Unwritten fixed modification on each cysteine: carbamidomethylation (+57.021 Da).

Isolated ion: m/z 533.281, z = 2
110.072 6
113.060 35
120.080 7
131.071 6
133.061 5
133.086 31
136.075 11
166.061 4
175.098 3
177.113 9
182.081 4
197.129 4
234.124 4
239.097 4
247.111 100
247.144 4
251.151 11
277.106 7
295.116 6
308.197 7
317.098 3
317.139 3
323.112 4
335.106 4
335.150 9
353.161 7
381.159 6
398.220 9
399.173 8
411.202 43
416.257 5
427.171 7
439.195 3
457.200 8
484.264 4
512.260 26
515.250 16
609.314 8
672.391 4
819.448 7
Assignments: y2 +PM = 247.111; b2 +IH = 251.151; b3 +F = 398.220; b4 +N = 512.260; b5 +P = 609.314; b7 +PL = 819.448; a4 = 484.264; internal PPL = 308.197; imm H = 110.072; imm F = 120.080
Sequences that fit: {"IHFNPPLPM": "98%"}
Modified residues: none
Formula: C51H76N12O11S
Theoretical neutral mass: 1064.5477 Da
Intensity explained: 41%
Protein: Amine oxidase [flavin-containing] B (MAOB, P27338)
Measured neutral mass: 1064.547 Da
Peptide ends: one end was not made by the enzyme
Order not shown by the fragments: I1-H2, P6-L7, P8-M9

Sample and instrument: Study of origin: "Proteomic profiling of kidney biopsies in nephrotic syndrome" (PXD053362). Material from Homo sapiens was analysed. Proteolysis was carried out with trypsin. Which instrument and fragmentation? Orbitrap Exploris 480 and HCD.